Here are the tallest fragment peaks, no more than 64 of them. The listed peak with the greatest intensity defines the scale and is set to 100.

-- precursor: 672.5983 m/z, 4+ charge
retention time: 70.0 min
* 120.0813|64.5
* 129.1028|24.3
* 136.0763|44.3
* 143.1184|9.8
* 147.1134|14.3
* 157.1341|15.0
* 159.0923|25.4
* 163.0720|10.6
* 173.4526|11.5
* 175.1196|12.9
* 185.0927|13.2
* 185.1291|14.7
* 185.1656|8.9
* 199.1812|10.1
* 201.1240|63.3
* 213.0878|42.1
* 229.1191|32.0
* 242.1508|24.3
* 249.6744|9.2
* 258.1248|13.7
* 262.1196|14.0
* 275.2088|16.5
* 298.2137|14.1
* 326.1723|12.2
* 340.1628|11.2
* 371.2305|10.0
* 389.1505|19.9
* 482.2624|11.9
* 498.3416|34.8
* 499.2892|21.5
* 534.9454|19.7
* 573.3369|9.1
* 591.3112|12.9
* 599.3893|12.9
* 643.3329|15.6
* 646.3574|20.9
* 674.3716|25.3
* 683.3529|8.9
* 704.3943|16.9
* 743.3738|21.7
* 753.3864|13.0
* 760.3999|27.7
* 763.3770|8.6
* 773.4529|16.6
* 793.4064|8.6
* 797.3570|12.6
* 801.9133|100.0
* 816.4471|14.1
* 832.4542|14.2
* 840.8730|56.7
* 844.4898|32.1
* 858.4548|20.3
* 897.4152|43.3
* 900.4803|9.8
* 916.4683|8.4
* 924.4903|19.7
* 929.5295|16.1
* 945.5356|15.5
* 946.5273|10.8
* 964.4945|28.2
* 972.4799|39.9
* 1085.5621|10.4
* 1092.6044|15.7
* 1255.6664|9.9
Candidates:
1) KELQFNPDLPSYYFLQLNSDKK (99%)
Mods: none
Elemental formula: C125H187N29O37
Explained intensity: 61%
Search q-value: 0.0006
Observed mass: 2686.364 Da
Ions assigned: y1 (147.1134), y2 (275.2088), y5 (591.3112), y6 (704.3943), y7 (832.4542), y8 (945.5356), y9 (1092.6044), y10 (1255.6664), y12²⁺ (753.3864), y13²⁺ (801.9133), y13³⁺ (534.9454), y14²⁺ (858.4548), y16²⁺ (964.4945), y16³⁺ (643.3329), b3 (371.2305), b4 (499.2892), b5 (646.3574), b6 (760.3999), b8 (972.4799), b9 (1085.5621), y1-H2O (129.1028), y13-NH3²⁺ (793.4064), b4-NH3 (482.2624), b6-NH3 (743.3738), int(PS) (185.0927), int(DL-CO) (201.1240), int(PD) (213.0878), int(DL) (229.1191), int(LQ) (242.1508), int(FN) (262.1196), int(PDL) (326.1723), imm F (120.0813), imm Y (136.0763)

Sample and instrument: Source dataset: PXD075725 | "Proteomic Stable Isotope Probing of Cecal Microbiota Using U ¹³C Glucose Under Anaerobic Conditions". Experimental condition: organism: mouse cecal microbiota; treatment: 100% U-13C glucose labelling; medium: deoxygenated M9 medium with 0.3 g/L sodium thioglycolate; setting: anaerobic incubation. The digestion used trypsin. Fragmentation was carried out by HCD, with Orbitrap Fusion Lumos as the instrument.